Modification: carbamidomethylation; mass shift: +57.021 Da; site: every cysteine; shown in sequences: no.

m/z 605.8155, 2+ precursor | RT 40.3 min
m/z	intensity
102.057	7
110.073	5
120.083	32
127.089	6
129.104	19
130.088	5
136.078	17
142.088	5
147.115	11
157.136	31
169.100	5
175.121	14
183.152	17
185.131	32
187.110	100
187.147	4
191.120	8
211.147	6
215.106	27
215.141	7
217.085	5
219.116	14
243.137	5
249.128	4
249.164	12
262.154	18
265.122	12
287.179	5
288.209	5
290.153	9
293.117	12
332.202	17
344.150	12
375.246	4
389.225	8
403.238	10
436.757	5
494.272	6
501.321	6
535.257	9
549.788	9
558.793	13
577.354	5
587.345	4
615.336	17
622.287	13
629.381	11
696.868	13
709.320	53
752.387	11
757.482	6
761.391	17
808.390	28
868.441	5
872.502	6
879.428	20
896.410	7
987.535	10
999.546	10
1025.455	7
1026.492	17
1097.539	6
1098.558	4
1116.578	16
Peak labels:
imm F 120.083
a2 157.136
y1 175.121
b2 185.131
y2 262.154
AFA internal 290.153
b3 332.202
a4 375.246
AFAV internal 389.225
b4 403.238
y5 535.257
y6 622.287
y7 709.320
y8 808.390
y9 879.428
y10 1026.492
y11 1097.539
Match: IAFAVSSGTDSR [very high]
Mods: none; Chemical formula: C51H83N15O19; Calculated mass: 1209.5990 Da; Precursor error: +14.4 ppm; From protein: DNA translocase FtsK (RAK27_06535, A0AAW9JNW0); Protein's organism: Carnobacterium maltaromaticum

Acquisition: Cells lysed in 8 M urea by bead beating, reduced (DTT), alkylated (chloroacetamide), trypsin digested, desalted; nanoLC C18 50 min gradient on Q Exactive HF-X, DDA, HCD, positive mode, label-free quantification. Sample conditions: material: bacterial cells; medium: meat simulation medium; time: exponential growth phase. Digestion: trypsin. The peptide ions were fragmented by HCD; the mass spectrometer was Q Exactive HF-X.